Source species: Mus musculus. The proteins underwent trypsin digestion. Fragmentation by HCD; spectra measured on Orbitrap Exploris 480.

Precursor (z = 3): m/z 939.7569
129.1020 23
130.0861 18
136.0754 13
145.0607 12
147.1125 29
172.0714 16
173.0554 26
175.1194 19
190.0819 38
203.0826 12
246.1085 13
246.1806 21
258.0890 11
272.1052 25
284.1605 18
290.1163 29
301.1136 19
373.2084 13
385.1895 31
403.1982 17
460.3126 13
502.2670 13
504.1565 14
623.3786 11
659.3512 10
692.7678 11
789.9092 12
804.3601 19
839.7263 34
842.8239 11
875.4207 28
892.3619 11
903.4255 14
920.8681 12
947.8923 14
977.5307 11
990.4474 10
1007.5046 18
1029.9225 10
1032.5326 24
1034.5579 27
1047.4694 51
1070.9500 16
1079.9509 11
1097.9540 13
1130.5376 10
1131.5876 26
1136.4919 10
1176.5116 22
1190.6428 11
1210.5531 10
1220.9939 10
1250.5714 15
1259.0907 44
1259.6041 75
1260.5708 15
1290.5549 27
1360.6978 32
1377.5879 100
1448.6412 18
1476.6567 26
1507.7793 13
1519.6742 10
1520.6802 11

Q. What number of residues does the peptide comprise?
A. Number of residues: 25.

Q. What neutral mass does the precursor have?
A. The neutral mass is 2816.249 Da, from (m/z − 1.00728) × 3.

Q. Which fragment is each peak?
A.
147.1125	y1
246.1806	y2
460.3126	y4
623.3786	y5
977.5307	y8
1034.5579	y9
1190.6428	y11
1007.5046	y18²⁺
1130.5376	y20²⁺
1210.5531	y21²⁺
1259.0907	y22²⁺
839.7263	y22³⁺
173.0554	b2
301.1136	b3
842.8239	b15²⁺
892.3619	b16²⁺
920.8681	b17²⁺
1097.9540	b20²⁺
129.1020	y1-H2O
130.0861	y1-NH3
1250.5714	y22-NH3²⁺
1220.9939	b22-H2O²⁺
145.0607	a2
504.1565	int. PC[+57.0215]MD
136.0754	imm(Y)

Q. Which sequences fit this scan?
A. DGQPC[+57.0215]MDHDRQTGEGVGPQEYTLVK
Est. probability: 0.99